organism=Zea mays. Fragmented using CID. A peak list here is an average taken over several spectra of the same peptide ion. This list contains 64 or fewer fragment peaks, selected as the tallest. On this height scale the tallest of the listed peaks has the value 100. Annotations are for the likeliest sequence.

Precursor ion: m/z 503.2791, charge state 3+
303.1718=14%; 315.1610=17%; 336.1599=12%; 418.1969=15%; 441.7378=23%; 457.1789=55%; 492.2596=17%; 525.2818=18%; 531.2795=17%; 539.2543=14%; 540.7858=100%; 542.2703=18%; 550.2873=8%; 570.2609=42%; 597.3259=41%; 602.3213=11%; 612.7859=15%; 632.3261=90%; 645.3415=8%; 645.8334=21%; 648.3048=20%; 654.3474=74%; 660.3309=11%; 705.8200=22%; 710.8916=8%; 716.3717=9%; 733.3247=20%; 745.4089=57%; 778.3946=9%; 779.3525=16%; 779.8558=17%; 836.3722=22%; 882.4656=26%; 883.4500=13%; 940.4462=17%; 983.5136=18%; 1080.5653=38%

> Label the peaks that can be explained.
- 303.1718: y3 +AGR
- 418.1969: y4 +D
- 531.2795: y5 +I
- 632.3261: y6 +T
- 745.4089: y7 +I
- 882.4656: y8 +H
- 441.7378: y8^2+
- 983.5136: y9 +T
- 492.2596: y9^2+
- 1080.5653: y10 +P
- 540.7858: y10^2+
- 597.3259: y11^2+ +L
- 654.3474: y12^2+ +N
- 710.8916: y13^2+ +L
- 315.1610: b3 +SLN
- 645.3415: y12-H2O^2+
- 645.8334: y12-NH3^2+
- 336.1599: internal PTH
- 550.2873: internal PTHIT

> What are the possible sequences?
- SLNLPTHITIDAGR, confident, 99%

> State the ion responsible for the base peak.
The ion y10^2+ gives the peak at m/z 540.7858; it corresponds to the last 10 residues (PTHITIDAGR), charge 2+.

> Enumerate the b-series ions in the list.
b3.

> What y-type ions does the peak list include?
y3, y4, y5, y6, y7, y8, y9, y10, y11, y12 and y13.

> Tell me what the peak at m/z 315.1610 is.
Ion b3 is the peak at m/z 315.1610: the first 3 residues (SLN), charge 1+.